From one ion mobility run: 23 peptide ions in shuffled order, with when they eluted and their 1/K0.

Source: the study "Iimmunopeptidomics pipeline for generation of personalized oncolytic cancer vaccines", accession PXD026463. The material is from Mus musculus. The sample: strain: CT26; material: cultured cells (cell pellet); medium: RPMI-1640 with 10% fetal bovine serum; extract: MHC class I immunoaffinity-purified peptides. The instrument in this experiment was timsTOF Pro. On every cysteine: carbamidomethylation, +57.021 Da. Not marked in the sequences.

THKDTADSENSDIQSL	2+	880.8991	12.3	1.117
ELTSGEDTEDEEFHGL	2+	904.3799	20.2	1.106
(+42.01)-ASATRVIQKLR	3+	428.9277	15.6	0.738
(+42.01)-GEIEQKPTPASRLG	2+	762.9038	14.8	1.066
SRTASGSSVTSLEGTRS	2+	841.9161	10.0	1.104
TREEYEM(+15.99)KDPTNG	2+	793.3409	9.0	1.034
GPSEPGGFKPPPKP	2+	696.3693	13.2	1.010
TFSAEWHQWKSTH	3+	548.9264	14.4	0.879
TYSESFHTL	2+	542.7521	16.1	0.902
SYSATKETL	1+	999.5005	11.3	0.858
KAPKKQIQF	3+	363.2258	2.1	0.717
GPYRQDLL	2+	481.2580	15.7	0.852
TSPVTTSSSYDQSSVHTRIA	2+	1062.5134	13.6	1.272
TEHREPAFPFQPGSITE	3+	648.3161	21.1	0.826
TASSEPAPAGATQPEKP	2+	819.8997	11.3	1.100
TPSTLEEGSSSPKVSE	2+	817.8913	13.2	1.083
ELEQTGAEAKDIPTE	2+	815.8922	15.6	1.067
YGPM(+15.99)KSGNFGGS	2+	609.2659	10.6	0.923
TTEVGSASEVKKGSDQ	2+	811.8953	9.1	1.156
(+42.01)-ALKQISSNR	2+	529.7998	12.9	0.883
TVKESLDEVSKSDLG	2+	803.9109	15.9	1.087
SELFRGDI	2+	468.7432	20.8	0.845
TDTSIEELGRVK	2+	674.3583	14.7	1.039